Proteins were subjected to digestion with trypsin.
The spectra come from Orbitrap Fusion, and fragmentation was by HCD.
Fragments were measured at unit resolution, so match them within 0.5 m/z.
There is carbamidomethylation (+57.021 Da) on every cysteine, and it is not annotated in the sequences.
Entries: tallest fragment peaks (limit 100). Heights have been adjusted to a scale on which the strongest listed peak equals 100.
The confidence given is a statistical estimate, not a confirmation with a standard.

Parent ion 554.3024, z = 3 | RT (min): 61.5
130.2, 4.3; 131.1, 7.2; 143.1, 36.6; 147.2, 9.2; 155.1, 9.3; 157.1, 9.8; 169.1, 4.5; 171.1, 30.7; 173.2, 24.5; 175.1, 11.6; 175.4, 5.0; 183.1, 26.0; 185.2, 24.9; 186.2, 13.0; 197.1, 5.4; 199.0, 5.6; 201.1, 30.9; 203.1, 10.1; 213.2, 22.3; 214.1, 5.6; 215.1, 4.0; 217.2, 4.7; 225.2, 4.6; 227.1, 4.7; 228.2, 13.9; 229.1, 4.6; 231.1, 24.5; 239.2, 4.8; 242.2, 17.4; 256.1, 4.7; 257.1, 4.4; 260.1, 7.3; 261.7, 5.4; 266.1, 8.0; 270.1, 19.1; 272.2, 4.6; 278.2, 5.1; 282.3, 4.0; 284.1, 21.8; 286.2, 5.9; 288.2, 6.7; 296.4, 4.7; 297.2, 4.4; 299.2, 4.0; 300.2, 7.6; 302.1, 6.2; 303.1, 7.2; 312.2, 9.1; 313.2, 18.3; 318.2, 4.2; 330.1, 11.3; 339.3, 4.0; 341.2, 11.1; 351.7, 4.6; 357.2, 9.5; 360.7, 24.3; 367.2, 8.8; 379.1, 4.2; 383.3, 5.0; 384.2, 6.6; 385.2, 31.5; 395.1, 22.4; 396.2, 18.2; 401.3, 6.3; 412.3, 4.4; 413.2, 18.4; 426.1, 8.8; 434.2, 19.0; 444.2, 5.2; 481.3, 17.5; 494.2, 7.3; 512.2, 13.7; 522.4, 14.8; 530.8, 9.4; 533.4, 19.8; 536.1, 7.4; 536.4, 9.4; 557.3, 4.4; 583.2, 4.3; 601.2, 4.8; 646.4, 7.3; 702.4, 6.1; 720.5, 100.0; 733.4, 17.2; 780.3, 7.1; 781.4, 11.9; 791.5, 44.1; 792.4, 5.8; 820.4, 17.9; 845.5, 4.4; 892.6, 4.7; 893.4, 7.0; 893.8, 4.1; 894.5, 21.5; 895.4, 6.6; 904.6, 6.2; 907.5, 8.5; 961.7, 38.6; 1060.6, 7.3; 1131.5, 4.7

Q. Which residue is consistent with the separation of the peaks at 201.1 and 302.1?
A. The separation is 101.0, consistent with threonine (T) at residue mass 101.0.

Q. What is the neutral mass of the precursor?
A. The calculation (m/z − 1.00728) × 3 returns 1659.885 Da.

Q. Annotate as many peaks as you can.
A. 157.1 y1-H2O+, 173.2 a2+, 175.1 y1+, 183.1 b2-H2O+, 201.1 b2+, 284.1 b3-H2O+, 288.2 y2+, 302.1 b3+, 312.2 y5++, 360.7 y6++, 367.2 y3-H2O+, 385.2 y3+, 413.2 b4-H2O+, 481.3 y9++, 512.2 b5-H2O+, 522.4 y4+, 530.8 y10++, 601.2 b6+, 702.4 y6-H2O+, 720.5 y6+, 791.5 y7+, 792.4 y7+ isotope, 904.6 y8+, 961.7 y9+, 1060.6 y10+

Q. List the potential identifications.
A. EATEVAVGLAPTHPIR, 0.99